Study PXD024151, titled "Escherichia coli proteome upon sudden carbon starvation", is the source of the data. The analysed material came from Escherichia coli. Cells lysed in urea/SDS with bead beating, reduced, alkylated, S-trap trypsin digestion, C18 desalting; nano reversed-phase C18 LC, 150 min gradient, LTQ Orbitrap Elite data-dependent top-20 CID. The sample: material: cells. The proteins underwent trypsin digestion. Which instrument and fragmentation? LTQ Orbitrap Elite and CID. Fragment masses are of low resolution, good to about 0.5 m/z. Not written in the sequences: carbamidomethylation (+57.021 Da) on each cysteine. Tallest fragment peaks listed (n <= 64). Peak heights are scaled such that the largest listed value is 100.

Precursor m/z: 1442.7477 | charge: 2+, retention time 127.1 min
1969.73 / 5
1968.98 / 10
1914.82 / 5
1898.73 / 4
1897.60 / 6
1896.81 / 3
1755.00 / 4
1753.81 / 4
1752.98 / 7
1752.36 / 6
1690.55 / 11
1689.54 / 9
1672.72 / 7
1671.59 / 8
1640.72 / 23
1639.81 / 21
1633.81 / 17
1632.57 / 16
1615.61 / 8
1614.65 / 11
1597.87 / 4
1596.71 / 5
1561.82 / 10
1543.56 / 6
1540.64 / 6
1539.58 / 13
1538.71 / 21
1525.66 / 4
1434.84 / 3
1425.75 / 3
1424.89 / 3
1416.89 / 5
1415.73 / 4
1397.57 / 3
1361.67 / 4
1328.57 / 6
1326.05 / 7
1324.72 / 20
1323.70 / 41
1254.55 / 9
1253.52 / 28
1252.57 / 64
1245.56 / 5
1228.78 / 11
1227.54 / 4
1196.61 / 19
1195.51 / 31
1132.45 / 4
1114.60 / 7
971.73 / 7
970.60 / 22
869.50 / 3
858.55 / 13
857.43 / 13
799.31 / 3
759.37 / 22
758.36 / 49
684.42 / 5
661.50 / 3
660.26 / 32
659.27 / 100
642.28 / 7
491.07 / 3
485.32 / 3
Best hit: VTVETTGIDSEITSQAGPQLVVPAMNAR
Match confidence: probable, 90%
Modified residues: none
Explained intensity: 82%
Bond coverage: 13 of 27
Organism: Escherichia coli
Measured neutral mass: 2883.481 Da
Order not fixed by the main ion series: V1-E4, T5-D9, S10-E11, S14-Q15, P18-Q19, P23-A24, M25-R28
Matched peaks: 491.07 y4, 642.28 y6-NH3, 659.27 y6, 660.26 y6 isotope, 758.36 y7, 759.37 y7 isotope, 857.43 y8, 970.60 y9, 971.73 y9 isotope, 1114.60 b11-H2O, 1132.45 b11, 1195.51 y11, 1196.61 y11 isotope, 1227.54 b12-H2O, 1228.78 y24++, 1245.56 b12, 1252.57 y12, 1253.52 y12 isotope, 1323.70 y13, 1324.72 y13 isotope, 1328.57 b13-H2O, 1415.73 b14-H2O, 1538.71 y15, 1539.58 y15 isotope, 1543.56 b15-H2O, 1561.82 b15, 1614.65 b16-H2O, 1632.57 b16, 1639.81 y16, 1640.72 y16 isotope, 1689.54 b17, 1690.55 b17 isotope, 1752.98 y17, 1753.81 y17 isotope, 1896.81 b19-H2O, 1914.82 b19, 1968.98 y19